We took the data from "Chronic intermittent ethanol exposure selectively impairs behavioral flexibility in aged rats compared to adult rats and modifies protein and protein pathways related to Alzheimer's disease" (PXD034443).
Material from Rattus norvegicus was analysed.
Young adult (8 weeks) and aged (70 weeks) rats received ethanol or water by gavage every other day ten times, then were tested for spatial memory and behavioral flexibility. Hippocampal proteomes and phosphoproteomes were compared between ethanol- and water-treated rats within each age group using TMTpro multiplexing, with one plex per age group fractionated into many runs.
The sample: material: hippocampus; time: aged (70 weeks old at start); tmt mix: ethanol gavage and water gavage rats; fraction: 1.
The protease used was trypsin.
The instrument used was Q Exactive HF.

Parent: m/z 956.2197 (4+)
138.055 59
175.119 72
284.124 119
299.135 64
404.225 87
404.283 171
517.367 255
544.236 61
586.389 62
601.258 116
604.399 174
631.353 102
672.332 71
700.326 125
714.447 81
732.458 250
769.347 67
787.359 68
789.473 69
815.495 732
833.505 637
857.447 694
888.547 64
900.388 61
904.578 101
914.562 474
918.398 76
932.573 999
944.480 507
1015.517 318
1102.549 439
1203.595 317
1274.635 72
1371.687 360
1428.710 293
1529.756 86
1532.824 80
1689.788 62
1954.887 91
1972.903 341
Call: [+304.2071]-VLSQTVPSSGTNGVSMPADC[+57.0215]TGPATSASPENLTQR, 99%
Mods: a TMTpro tag on the N-terminus and carbamidomethylation on C20; Elemental formula: C151[13C]7H262N44[15N]2O59S2; Calculated mass: 3820.8532 Da; Precursor mass error: -0.9 ppm; Cleavages seen: 21 of 34; Order taken from the database: P7-G13, V14-M16, P17-D19, P29-E30, N31-L32, T33-Q34
Peak identities: {"175.119": "y1", "404.225": "y3", "631.353": "y5", "857.447": "y7", "944.480": "y8", "1015.517": "y9", "1102.549": "y10", "1203.595": "y11", "1274.635": "y12", "1371.687": "y13", "1428.710": "y14", "1529.756": "y15", "1689.788": "y16", "1972.903": "y19", "404.283": "b1", "517.367": "b2", "604.399": "b3", "732.458": "b4", "833.505": "b5", "932.573": "b6", "1532.824": "b13", "1954.887": "y19-H2O", "586.389": "b3-H2O", "714.447": "b4-H2O", "815.495": "b5-H2O", "914.562": "b6-H2O", "904.578": "a6", "284.124": "internal PAD", "544.236": "internal PSSGTN"}